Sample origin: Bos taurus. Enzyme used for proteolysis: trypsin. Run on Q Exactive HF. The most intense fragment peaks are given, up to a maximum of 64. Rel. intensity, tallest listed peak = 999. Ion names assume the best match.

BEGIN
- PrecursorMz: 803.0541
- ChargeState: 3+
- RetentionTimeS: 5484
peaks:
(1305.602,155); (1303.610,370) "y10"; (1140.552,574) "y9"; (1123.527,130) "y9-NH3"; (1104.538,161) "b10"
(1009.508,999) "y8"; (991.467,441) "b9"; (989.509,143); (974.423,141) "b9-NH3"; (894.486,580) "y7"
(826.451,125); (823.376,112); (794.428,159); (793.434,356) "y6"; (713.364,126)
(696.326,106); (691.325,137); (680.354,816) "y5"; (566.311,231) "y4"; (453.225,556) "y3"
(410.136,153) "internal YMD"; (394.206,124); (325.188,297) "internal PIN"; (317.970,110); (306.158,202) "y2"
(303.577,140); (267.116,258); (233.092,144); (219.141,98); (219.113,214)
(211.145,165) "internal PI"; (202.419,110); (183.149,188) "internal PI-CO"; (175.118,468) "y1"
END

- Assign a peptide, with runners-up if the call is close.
  - YDPINSMLGIYMDTLNIFMR | high, 99%

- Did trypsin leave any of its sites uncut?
  Zero missed sites.

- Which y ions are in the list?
  y1, y2, y3, y4, y5, y6, y7, y8, y9 and y10.